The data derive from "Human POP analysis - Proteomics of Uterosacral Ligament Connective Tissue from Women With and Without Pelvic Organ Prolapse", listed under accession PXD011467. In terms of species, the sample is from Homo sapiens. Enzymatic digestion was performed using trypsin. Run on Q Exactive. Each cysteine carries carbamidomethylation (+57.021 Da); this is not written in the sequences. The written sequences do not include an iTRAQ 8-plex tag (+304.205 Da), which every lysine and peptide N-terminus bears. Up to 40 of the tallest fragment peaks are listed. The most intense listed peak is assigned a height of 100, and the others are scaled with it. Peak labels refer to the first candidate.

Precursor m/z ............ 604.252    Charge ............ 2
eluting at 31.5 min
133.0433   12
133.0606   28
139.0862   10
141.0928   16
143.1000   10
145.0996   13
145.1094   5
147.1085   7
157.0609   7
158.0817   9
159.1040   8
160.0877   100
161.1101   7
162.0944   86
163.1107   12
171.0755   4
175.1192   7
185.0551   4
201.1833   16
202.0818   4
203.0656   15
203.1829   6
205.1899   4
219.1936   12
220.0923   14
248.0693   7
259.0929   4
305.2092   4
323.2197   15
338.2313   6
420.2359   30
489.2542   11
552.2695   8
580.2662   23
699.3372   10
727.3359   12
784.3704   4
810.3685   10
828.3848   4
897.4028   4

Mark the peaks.
y1	133.0606
y2	220.0923
b1	420.2359
b2	580.2662
b3	727.3359
b4	828.3848
y2-H2O	202.0818
y2-NH3	203.0656
b4-H2O	810.3685
a2	552.2695
a3	699.3372
C(cam) immonium	133.0433
cleaved tag	305.2092

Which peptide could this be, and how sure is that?
1. DCFTCSN (almost certain, 99%)

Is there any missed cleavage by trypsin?
The peptide contains none.

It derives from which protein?
Four and a half LIM domains protein 1 (FHL1, Q13642), residues 125 to 131.

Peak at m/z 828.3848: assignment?
The ion b4 accounts for m/z 828.3848: the first 4 residues (DCFT), charge 1+.